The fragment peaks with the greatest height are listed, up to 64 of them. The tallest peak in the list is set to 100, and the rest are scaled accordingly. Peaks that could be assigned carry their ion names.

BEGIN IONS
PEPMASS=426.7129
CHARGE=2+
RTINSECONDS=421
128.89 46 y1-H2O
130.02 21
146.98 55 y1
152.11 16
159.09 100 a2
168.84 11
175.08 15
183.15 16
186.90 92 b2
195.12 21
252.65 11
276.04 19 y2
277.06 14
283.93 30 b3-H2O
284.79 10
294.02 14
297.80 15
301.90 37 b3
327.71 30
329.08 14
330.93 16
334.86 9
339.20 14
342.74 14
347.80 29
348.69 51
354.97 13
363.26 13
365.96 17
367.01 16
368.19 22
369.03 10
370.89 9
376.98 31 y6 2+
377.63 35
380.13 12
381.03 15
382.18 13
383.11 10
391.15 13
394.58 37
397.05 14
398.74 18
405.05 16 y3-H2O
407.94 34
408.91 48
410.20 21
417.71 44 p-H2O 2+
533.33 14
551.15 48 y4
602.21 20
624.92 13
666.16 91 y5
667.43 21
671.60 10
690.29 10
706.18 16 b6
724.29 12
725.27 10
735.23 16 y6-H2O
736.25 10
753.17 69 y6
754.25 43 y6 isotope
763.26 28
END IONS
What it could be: {"VSDKM(ox)EK": 0.98}
Modifications: oxidation on M5 | Elemental formula: C34H61N9O14S | Theoretical neutral mass: 851.4059 Da | Mass error: +6.3 ppm | Source protein: Small ribosomal subunit protein uS17 (rpsQ, P0AG65) | Location: 13-19 | Observed mass: 851.411 Da | Specificity: one end was not made by the enzyme | Order not fixed by the main ion series: K4-M5

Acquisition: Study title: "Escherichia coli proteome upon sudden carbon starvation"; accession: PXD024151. This sample is of Escherichia coli origin. Conditions of this sample: material: cells. Protease for the digest: trypsin. These are CID spectra acquired on LTQ Orbitrap Elite. Fragment m/z values are accurate only to about 0.5.